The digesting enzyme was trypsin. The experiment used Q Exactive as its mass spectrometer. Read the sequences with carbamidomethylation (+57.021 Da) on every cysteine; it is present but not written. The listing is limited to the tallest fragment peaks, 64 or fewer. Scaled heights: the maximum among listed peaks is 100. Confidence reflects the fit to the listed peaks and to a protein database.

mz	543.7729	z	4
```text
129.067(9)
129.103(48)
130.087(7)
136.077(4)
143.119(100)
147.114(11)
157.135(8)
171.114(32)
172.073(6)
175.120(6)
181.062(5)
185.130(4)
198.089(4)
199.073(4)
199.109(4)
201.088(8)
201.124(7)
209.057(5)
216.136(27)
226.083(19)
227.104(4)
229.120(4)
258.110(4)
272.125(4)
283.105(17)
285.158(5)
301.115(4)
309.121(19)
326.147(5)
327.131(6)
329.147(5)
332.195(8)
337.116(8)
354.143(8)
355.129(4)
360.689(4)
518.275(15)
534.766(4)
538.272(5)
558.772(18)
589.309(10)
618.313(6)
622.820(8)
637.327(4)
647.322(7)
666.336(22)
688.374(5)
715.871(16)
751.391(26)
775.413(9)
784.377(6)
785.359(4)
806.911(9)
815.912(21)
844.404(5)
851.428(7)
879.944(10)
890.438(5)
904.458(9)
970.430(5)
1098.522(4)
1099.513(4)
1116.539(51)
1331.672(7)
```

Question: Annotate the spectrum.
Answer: 147.11 is y1 +K, 332.20 is y3 +GQ, 518.28 is y4 +W, 647.32 is y5 +E, 775.41 is y6 +K, 890.44 is y7 +D, 1116.54 is y9 +PE, 558.77 is y9++, 622.82 is y10++ +K, 1331.67 is y11 +S, 666.34 is y11++, 715.87 is y12++ +V, 751.39 is y13++ +A, 815.91 is y14++ +E, 851.43 is y15++ +A, 879.94 is y16++ +G, 171.11 is b2 +AV, 129.10 is y1-H2O, 130.09 is y1-NH3, 1098.52 is y9-H2O, 1099.51 is y9-NH3, 806.91 is y14-H2O++, 143.12 is a2, 129.07 is int GA, 172.07 is int NG, 199.11 is int PE-CO, 201.09 is int AE, 201.12 is int VE-CO, 216.14 is int SK, 227.10 is int PE, 229.12 is int VE, 258.11 is int GAE, 272.13 is int AEA, 283.11 is int ENG-H2O, 301.12 is int ENG, 329.15 is int GAEA

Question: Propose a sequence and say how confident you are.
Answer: AVENGAEAVSKPEDKEWGQK (prob. 0.99)

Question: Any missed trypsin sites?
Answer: The count is 1, after K15.

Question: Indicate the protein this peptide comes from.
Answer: non-specific serine/threonine protein kinase (AT9943_LOCUS602, A0A7G2DRX0), residues 99 to 118; number of other genes with the same peptide: 1.

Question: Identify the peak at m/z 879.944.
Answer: The peak at m/z 879.944 comes from y16++, that is, the last 16 residues (GAEAVSKPEDKEWGQK), charge 2+.